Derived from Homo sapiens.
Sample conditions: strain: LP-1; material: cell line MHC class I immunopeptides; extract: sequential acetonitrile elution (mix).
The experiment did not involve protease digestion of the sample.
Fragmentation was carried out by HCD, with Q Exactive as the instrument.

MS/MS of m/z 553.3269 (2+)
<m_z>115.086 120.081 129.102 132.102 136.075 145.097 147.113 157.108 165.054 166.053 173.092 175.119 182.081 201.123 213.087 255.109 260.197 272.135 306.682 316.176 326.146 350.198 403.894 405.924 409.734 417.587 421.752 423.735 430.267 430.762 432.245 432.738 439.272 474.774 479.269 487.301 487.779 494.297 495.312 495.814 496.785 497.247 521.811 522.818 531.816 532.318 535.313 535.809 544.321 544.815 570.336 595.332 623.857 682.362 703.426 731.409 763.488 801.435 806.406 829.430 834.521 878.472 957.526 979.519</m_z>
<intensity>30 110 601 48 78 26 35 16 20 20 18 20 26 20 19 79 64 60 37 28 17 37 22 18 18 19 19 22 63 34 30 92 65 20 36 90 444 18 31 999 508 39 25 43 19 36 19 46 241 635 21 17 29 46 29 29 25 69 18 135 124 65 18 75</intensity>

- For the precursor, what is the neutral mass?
  Computed: 1104.639 Da. Method: (m/z − 1.00728) × 2.

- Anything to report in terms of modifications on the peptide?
  No, none to report.

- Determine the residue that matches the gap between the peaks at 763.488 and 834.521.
  The peaks are 71.033 apart, matching alanine (A) with residue mass 71.037.

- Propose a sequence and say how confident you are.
  DRALRSFKL
Conf.: near certain

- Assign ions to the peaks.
  y1 +L	132.102
y2 +K	260.197
y4 +SF	494.297
y6 +LR	763.488
y7 +A	834.521
y8²⁺ +R	495.814
b2 +DR	272.135
b5²⁺ +ALR	306.682
b6²⁺ +S	350.198
b7²⁺ +F	423.735
b8²⁺ +K	487.779
y8-NH3²⁺	487.301
b2-NH3	255.109
b3-NH3	326.146
b5-NH3	595.332
b6-NH3	682.362
b7-NH3	829.430
b8-NH3	957.526
b8-NH3²⁺	479.269
p-H2O²⁺	544.321
p-NH3²⁺	544.815
imm. F	120.081